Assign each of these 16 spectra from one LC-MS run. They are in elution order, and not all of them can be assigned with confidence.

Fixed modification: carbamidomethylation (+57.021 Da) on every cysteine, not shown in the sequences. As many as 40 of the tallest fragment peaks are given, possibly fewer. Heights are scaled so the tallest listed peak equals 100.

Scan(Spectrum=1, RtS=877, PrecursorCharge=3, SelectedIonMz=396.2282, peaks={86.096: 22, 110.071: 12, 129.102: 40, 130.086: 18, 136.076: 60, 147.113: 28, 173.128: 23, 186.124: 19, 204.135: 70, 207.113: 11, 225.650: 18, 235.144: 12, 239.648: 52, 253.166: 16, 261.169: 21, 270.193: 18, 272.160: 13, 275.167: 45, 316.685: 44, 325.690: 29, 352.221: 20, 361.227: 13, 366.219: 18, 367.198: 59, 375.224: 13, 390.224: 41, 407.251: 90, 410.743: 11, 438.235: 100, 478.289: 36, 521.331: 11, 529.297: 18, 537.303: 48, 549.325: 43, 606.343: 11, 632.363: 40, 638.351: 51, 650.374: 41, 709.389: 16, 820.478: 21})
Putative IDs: {"IRHAATVAYGK": "confident, 99%"}
Chemical formula: C53H87N17O14
Ions assigned: 86.096 L/I immonium, 110.071 H immonium, 129.102 y(1)-H2O, 130.086 y(1)-NH3, 136.076 Y immonium, 147.113 y(1), 186.124 y(2)-H2O, 204.135 y(2), 239.648 b(4)²⁺, 253.166 b(2)-NH3, 270.193 b(2), 272.160 int(ATV), 275.167 b(5)²⁺, 316.685 b(6)-H2O²⁺, 325.690 b(6)²⁺, 366.219 b(7)-H2O²⁺, 367.198 y(3), 375.224 b(7)²⁺, 390.224 precursor-H2O³⁺, 407.251 b(3), 410.743 b(8)²⁺, 438.235 y(4), 478.289 b(4), 521.331 a(5), 537.303 y(5), 549.325 b(5), 632.363 b(6)-H2O, 638.351 y(6), 650.374 b(6), 709.389 y(7), 820.478 b(8)

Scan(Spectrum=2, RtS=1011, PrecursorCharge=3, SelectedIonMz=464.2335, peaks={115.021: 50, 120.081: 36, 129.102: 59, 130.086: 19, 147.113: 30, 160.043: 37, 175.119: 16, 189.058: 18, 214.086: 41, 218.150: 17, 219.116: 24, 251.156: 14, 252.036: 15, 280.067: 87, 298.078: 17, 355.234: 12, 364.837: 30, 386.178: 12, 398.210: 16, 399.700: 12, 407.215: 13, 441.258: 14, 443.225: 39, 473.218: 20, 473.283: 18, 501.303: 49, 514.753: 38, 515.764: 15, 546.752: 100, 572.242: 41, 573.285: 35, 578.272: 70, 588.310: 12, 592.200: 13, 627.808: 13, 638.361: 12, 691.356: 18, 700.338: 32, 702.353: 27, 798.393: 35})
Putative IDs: {"RNDADKINAMSR": "fairly confident, 90%"}
Chemical formula: C54H95N21O20S
Ions assigned: 175.119 y(1), 386.178 b(3), 398.210 b(7)-H2O²⁺, 407.215 b(7)²⁺, 572.242 b(5), 578.272 y(5), 691.356 y(6), 700.338 b(6)

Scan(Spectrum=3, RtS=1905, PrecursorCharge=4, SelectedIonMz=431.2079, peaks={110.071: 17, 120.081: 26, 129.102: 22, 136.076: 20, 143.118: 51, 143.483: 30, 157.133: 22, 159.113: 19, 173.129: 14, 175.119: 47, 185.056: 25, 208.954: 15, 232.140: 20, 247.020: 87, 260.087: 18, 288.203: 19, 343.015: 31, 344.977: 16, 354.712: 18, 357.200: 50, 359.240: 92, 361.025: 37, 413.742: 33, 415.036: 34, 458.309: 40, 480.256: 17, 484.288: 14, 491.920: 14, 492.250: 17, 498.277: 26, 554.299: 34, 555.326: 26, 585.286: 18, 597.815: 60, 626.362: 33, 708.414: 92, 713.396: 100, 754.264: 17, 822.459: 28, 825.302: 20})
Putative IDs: {"DDQHEEAALSAAHLSK": "fairly confident, 90%"}
Chemical formula: C71H112N22O28
Ions assigned: 110.071 H immonium, 129.102 y(1)-H2O, 357.200 y(7)²⁺, 413.742 y(8)²⁺, 484.288 y(4), 555.326 y(5), 626.362 y(6), 713.396 y(7), 754.264 b(6), 825.302 b(7)

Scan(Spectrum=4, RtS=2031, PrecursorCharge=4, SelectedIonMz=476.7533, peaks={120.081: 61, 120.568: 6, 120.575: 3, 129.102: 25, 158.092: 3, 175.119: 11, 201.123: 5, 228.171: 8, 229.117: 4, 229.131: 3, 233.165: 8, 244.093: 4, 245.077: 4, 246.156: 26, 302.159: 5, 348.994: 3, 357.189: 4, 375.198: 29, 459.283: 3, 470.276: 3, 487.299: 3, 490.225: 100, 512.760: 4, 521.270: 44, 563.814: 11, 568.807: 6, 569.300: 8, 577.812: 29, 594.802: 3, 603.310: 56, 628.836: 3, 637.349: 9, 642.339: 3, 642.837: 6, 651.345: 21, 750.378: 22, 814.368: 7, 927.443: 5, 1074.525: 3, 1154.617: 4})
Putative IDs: {"VKNQKAEQDLFIDEAR": "confident, 98%"}
Chemical formula: C82H134N24O28
Ions assigned: 120.081 F immonium, 158.092 y(1)-NH3, 175.119 y(1), 201.123 int(DL-CO), 228.171 b(2), 229.117 int(DL), 229.131 y(2)-NH3, 244.093 int(QD), 245.077 int(DE), 246.156 y(2), 302.159 y(5)²⁺, 357.189 y(3)-H2O, 375.198 y(3), 470.276 b(4), 490.225 y(4), 512.760 b(9)-NH3²⁺, 521.270 b(9)²⁺, 568.807 b(10)-H2O²⁺, 569.300 b(10)-NH3²⁺, 577.812 b(10)²⁺, 603.310 y(5), 642.339 b(11)-H2O²⁺, 642.837 b(11)-NH3²⁺, 651.345 b(11)²⁺, 750.378 y(6), 1154.617 b(10)

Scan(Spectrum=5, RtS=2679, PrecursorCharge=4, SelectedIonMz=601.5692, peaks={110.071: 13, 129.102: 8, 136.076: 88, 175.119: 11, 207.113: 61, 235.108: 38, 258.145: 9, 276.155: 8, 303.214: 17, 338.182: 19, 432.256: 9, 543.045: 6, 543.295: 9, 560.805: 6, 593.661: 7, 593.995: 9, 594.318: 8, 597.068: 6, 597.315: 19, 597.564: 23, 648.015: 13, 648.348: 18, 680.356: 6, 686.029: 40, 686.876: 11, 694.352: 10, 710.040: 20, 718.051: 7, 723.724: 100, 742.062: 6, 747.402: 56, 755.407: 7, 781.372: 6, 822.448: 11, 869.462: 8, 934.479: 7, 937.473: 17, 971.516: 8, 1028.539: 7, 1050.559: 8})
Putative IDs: {"YALNYQRPPLHIDKFDEKR": "confident, 99%"}
Chemical formula: C110H167N31O30
Ions assigned: 110.071 H immonium, 136.076 Y immonium, 175.119 y(1), 207.113 a(2), 235.108 b(2), 258.145 int(EK), 303.214 y(2), 432.256 y(3), 543.045 y(17)⁴⁺, 543.295 y(17)⁴⁺ iso1, 560.805 y(18)⁴⁺, 593.661 y(14)³⁺, 593.995 y(14)³⁺ iso1, 597.068 precursor-H2O⁴⁺, 597.315 precursor-NH3⁴⁺, 597.564 precursor-NH3⁴⁺ iso1, 648.015 y(15)³⁺, 648.348 y(15)³⁺ iso1, 686.029 y(16)³⁺, 694.352 y(5), 723.724 y(17)³⁺, 747.402 y(18)³⁺, 822.448 y(6), 937.473 y(7), 971.516 y(15)²⁺, 1028.539 y(16)²⁺, 1050.559 y(8)

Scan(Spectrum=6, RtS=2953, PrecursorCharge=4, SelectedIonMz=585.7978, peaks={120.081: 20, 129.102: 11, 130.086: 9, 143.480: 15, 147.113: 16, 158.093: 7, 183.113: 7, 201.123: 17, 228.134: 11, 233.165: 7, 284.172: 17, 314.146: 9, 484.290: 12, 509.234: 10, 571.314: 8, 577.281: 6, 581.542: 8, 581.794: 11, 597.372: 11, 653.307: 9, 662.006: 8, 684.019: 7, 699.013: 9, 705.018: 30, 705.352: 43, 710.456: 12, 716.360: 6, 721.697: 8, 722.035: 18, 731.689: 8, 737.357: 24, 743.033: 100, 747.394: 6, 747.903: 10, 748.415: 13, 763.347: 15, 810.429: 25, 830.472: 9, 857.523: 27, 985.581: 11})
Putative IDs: {"INENM(ox)TKEDRACISAALFIK": "fairly confident, 90%"}
Chemical formula: C99H166N28O33S2
Ions assigned: 120.081 F immonium, 129.102 y(1)-H2O, 130.086 y(1)-NH3, 147.113 y(1), 228.134 b(2), 581.542 precursor-NH3⁴⁺, 581.794 precursor-NH3⁴⁺ iso1, 662.006 y(17)³⁺, 705.018 y(18)³⁺, 705.352 y(18)³⁺ iso1, 743.033 y(19)³⁺, 747.394 y(13)²⁺, 747.903 y(13)²⁺ iso1

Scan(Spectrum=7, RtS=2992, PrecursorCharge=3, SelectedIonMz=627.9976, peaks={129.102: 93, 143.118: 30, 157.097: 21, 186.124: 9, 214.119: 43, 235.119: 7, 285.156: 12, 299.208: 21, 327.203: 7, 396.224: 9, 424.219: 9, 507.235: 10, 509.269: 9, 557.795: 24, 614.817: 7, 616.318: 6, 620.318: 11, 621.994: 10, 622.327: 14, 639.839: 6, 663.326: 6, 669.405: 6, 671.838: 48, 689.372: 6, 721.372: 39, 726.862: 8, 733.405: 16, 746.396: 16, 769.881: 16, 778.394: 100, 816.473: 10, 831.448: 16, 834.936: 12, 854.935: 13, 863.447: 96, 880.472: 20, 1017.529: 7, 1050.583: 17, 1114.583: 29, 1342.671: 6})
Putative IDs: {"GVGLNVNNPHFLIM(ox)QGR": "confident, 99%"}
Chemical formula: C82H132N26O23S
Ions assigned: 129.102 a(2), 157.097 b(2), 186.124 a(3), 214.119 b(3), 235.119 int(PH), 285.156 int(GLN), 299.208 a(4), 327.203 b(4), 424.219 b(5)-NH3, 507.235 y(4), 509.269 y(8)²⁺, 557.795 y(9)²⁺, 614.817 y(10)²⁺, 620.318 y(5), 621.994 precursor-H2O³⁺, 622.327 precursor-NH3³⁺, 639.839 y(11)-CH4SO²⁺, 663.326 y(11)-NH3²⁺, 669.405 y(6)-CH4SO, 671.838 y(11)²⁺, 689.372 y(12)-CH4SO²⁺, 721.372 y(12)²⁺, 733.405 y(6), 746.396 y(13)-CH4SO²⁺, 769.881 y(13)-NH3²⁺, 778.394 y(13)²⁺, 816.473 y(7)-CH4SO, 831.448 y(15)-CH4SO²⁺, 834.936 y(14)²⁺, 854.935 y(15)-NH3²⁺, 863.447 y(15)²⁺, 880.472 y(7), 1017.529 y(8), 1050.583 y(9)-CH4SO, 1114.583 y(9), 1342.671 y(11)

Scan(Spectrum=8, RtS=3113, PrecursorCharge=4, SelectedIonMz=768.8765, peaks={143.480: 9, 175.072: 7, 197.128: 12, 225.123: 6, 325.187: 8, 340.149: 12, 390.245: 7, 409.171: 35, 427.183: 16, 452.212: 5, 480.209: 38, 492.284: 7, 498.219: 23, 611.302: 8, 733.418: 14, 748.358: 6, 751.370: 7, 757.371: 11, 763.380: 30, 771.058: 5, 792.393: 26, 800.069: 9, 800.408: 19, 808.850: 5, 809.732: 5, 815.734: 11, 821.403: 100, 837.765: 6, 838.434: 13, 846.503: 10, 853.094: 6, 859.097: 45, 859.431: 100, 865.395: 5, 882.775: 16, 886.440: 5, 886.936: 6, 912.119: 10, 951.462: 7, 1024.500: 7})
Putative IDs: {"(pyro)-QIDSALSSGTVM(ox)RDSNGEEIHLTLESRK": "fairly confident, 90%"}
Chemical formula: C126H210N38O49S
Ions assigned: 175.072 int(SS), 197.128 a(2), 225.123 b(2), 340.149 b(3), 390.245 y(3), 409.171 b(4)-H2O, 427.183 b(4), 480.209 b(5)-H2O, 492.284 y(8)²⁺, 498.219 b(5), 611.302 b(6), 733.418 y(6), 763.380 y(20)³⁺, 792.393 y(21)³⁺, 821.403 y(22)³⁺, 846.503 y(7), 859.097 y(23)³⁺, 859.431 y(23)³⁺ iso1, 882.775 y(24)³⁺, 1024.500 b(11)-H2O

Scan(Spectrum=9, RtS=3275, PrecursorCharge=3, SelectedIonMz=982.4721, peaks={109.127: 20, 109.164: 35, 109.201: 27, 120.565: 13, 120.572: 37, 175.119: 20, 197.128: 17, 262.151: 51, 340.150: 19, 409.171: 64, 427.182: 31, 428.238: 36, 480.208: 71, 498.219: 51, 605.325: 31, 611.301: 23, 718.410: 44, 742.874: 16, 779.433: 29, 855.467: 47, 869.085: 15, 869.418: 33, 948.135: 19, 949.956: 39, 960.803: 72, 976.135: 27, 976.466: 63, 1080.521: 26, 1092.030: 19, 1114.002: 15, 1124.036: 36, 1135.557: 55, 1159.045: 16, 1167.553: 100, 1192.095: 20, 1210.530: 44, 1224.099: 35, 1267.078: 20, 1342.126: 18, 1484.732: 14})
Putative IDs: {"QIDSALSSGTVMRDSNGEEIHLTLESR": "tentative, 60%"}
Ions assigned: 175.119 y(1), 262.151 y(2), 340.150 b(3)-NH3, 427.182 b(4)-NH3, 428.238 y(7)²⁺, 498.219 b(5)-NH3, 605.325 y(5), 611.301 b(6)-NH3, 718.410 y(6), 742.874 y(13)²⁺, 855.467 y(7), 1484.732 y(13)

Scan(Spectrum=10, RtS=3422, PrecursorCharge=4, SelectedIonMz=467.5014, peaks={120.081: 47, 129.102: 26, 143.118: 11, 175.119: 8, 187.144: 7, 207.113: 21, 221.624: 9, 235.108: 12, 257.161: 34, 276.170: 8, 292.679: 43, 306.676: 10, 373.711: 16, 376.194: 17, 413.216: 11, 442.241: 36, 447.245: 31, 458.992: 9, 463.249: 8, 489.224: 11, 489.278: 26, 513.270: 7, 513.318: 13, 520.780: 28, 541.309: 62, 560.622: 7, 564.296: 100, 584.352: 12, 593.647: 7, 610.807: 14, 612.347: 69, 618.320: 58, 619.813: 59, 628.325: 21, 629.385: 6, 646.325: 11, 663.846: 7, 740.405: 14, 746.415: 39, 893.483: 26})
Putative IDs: {"AVRDVAQSFFKELNSR": "confident, 99%"}
Chemical formula: C82H131N25O25
Ions assigned: 120.081 F immonium, 143.118 a(2), 175.119 y(1), 207.113 int(SF-CO), 221.624 b(4)²⁺, 235.108 int(SF), 276.170 int(FK), 306.676 b(6)²⁺, 373.711 y(6)²⁺, 376.194 y(3), 442.241 b(4), 447.245 y(7)²⁺, 463.249 precursor-NH3⁴⁺, 489.278 y(4), 513.318 a(5), 520.780 y(8)²⁺, 541.309 b(5), 564.296 y(9)²⁺, 584.352 a(6), 612.347 b(6), 618.320 y(5), 619.813 y(10)-NH3²⁺, 628.325 y(10)²⁺, 663.846 y(11)²⁺, 740.405 b(7), 746.415 y(6), 893.483 y(7)

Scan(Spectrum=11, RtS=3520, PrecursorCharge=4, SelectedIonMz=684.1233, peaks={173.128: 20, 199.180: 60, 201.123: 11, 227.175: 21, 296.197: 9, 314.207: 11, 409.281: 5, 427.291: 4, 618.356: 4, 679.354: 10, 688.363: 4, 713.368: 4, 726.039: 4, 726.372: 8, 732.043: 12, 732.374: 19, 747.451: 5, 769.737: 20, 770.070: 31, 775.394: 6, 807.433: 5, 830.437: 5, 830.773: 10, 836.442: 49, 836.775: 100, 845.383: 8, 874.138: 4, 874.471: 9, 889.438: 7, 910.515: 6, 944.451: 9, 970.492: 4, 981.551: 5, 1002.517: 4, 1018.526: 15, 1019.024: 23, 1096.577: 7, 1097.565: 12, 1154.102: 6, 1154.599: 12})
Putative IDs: {"IISILGTPTKLENEQDAYSRPLFK": "fairly confident, 90%"}
Chemical formula: C124H201N31O38
Ions assigned: 173.128 int(IS-CO), 199.180 a(2), 201.123 int(IS), 227.175 b(2), 296.197 b(3)-H2O, 314.207 b(3), 409.281 b(4)-H2O, 427.291 b(4), 679.354 y(17)³⁺, 732.043 y(19)³⁺, 732.374 y(19)³⁺ iso1, 747.451 y(6), 769.737 y(20)³⁺, 770.070 y(20)³⁺ iso1, 807.433 y(21)³⁺, 836.442 y(22)³⁺, 836.775 y(22)³⁺ iso1, 874.138 y(23)³⁺, 874.471 y(23)³⁺ iso1, 910.515 y(7), 981.551 y(8), 1018.526 y(17)²⁺, 1019.024 y(17)²⁺ iso1, 1096.577 y(9), 1097.565 y(19)²⁺, 1154.102 y(20)²⁺, 1154.599 y(20)²⁺ iso1

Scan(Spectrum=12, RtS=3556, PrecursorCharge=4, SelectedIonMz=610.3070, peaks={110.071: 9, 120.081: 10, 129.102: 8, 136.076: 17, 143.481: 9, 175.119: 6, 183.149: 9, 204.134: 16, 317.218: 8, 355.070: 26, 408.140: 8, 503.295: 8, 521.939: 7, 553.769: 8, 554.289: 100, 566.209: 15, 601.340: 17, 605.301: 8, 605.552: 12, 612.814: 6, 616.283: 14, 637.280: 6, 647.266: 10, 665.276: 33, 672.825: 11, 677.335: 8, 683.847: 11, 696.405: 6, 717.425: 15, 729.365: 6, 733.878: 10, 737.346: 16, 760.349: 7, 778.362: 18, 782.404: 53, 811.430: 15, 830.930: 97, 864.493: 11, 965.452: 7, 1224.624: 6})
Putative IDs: {"ASDEYVLPPLEANDLDEHLIGK": "confident, 99%"}
Chemical formula: C108H168N26O38
Ions assigned: 110.071 H immonium, 129.102 y(1)-H2O, 136.076 Y immonium, 204.134 y(2), 317.218 y(3), 408.140 int(DEY), 521.939 y(14)³⁺, 554.289 y(15)³⁺, 566.209 b(5), 612.814 y(11)²⁺, 637.280 a(6), 647.266 b(6)-H2O, 665.276 b(6), 677.335 y(12)²⁺, 696.405 y(6), 733.878 y(13)²⁺, 760.349 b(7)-H2O, 778.362 b(7), 782.404 y(14)²⁺, 811.430 y(7), 830.930 y(15)²⁺, 1224.624 y(11)

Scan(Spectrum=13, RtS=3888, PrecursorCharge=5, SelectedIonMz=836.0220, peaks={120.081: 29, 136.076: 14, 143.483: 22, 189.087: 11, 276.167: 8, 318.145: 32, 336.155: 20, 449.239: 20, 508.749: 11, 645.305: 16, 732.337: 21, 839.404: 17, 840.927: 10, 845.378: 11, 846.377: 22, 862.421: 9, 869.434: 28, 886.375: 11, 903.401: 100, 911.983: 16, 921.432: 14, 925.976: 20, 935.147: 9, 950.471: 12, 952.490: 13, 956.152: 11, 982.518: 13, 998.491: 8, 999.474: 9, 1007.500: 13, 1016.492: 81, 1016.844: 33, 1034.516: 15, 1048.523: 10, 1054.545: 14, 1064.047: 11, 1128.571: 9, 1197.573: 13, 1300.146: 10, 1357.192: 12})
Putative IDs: {"STFLSEQQLYLPTLGIENKPHVAFEM(ox)GLLGNSGM(ox)FFK": "fairly confident, 90%"}
Chemical formula: C191H291N45O56S2
Ions assigned: 120.081 F immonium, 136.076 Y immonium, 189.087 b(2), 318.145 b(3)-H2O, 336.155 b(3), 449.239 b(4), 508.749 y(9)²⁺, 645.305 y(5), 732.337 y(6), 839.404 y(8)-CH4SO, 846.377 y(7), 886.375 y(8)-NH3, 903.401 y(8), 921.432 b(8), 952.490 y(9)-CH4SO, 956.152 y(26)³⁺, 998.491 y(9)-H2O, 999.474 y(9)-NH3, 1007.500 y(18)²⁺, 1016.492 y(9), 1034.516 b(9), 1128.571 y(20)²⁺, 1197.573 b(10)

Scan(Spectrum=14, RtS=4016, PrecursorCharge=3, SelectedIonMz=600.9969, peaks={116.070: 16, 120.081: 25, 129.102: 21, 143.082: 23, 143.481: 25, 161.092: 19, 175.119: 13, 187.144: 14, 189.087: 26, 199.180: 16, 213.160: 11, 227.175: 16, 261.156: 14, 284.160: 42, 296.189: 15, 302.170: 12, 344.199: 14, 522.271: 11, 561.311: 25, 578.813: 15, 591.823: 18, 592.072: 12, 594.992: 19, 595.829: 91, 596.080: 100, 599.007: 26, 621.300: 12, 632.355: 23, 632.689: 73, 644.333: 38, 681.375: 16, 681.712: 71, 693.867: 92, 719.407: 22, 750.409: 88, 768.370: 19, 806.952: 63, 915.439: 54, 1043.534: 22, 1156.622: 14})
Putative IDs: {"STIIVMLKFFCSINK": "confident, 99%"}
Chemical formula: C83H137N19O21S2
Ions assigned: 120.081 F immonium, 129.102 y(1)-H2O, 161.092 a(2), 189.087 b(2), 199.180 int(II-CO), 213.160 int(IV), 227.175 int(II), 261.156 y(2), 284.160 b(3)-H2O, 302.170 b(3), 344.199 int(IVM), 522.271 y(8)²⁺, 578.813 y(9)²⁺, 594.992 precursor-H2O³⁺, 621.300 y(5), 644.333 y(10)²⁺, 693.867 y(11)²⁺, 750.409 y(12)²⁺, 768.370 y(6), 806.952 y(13)²⁺, 915.439 y(7), 1043.534 y(8), 1156.622 y(9)

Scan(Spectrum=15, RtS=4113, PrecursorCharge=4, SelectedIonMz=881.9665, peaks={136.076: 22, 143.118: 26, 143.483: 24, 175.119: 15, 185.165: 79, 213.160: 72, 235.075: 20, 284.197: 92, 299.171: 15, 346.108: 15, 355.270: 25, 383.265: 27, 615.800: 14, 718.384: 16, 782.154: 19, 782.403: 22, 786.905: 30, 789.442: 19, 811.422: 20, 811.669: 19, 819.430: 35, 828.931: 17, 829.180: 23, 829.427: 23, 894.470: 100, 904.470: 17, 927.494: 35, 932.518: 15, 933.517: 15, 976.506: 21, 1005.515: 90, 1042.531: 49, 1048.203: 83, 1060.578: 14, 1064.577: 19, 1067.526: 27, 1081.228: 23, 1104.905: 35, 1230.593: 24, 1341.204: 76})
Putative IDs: {"LVAVQSM(ox)VPLETDVRLLSDIVYYDKCLNVR": "fairly confident, 90%"}
Chemical formula: C156H258N40O48S2
Ions assigned: 136.076 Y immonium, 175.119 y(1), 185.165 a(2), 213.160 b(2), 235.075 int(SM(ox)), 284.197 b(3), 299.171 int(AVQ), 355.270 a(4), 383.265 b(4), 615.800 y(9)²⁺, 789.442 y(6), 819.430 b(15)-NH3²⁺, 828.931 y(28)⁴⁺, 829.180 y(28)⁴⁺ iso1, 829.427 y(28)⁴⁺ iso2, 894.470 y(22)³⁺, 904.470 y(7), 927.494 y(23)³⁺, 932.518 b(17)-NH3²⁺, 976.506 y(24)³⁺, 1005.515 y(25)³⁺, 1048.203 y(26)³⁺, 1067.526 y(8), 1081.228 y(27)³⁺, 1104.905 y(28)³⁺, 1230.593 y(9), 1341.204 y(22)²⁺

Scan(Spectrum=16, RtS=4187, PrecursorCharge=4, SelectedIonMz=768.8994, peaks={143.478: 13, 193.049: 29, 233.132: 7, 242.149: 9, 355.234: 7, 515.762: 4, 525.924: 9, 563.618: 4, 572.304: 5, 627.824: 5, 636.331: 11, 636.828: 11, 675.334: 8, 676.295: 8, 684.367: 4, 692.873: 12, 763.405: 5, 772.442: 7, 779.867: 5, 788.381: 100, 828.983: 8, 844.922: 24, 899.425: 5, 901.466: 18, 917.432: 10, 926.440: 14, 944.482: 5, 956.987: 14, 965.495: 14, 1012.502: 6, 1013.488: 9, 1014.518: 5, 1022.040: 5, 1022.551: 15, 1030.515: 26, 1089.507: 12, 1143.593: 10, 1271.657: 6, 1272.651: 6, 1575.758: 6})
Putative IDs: {"ELNSRTDTIIQLLPEFLYHLSNGNER": "fairly confident, 90%"}
Chemical formula: C135H214N38O44
Ions assigned: 242.149 int(IQ), 355.234 int(IIQ), 515.762 b(9)²⁺, 525.924 y(13)³⁺, 563.618 y(14)³⁺, 572.304 b(10)²⁺, 627.824 b(11)-NH3²⁺, 636.331 b(11)²⁺, 636.828 b(11)²⁺ iso1, 675.334 y(11)²⁺, 676.295 y(6), 684.367 b(12)-NH3²⁺, 692.873 b(12)²⁺, 779.867 y(13)-NH3²⁺, 788.381 y(13)²⁺, 844.922 y(14)²⁺, 899.425 b(8)-H2O, 901.466 y(15)²⁺, 917.432 b(8), 926.440 y(8), 956.987 y(16)-NH3²⁺, 965.495 y(16)²⁺, 1012.502 b(9)-H2O, 1013.488 b(9)-NH3, 1022.040 y(17)²⁺, 1030.515 b(9), 1089.507 y(9), 1143.593 b(10), 1271.657 b(11), 1272.651 b(11) iso1, 1575.758 y(13)

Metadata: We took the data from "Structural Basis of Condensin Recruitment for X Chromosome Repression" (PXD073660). Sample organism: Caenorhabditis elegans. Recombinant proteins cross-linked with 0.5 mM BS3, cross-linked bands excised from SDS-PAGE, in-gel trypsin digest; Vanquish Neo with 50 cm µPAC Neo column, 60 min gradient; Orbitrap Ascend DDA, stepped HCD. Sample conditions: treatment: BS3 cross-linking; dose: 0.5 mM BS3; extract: in-gel trypsin digest of cross-linked bands. Digestion: trypsin. Instrument of acquisition: Orbitrap Ascend.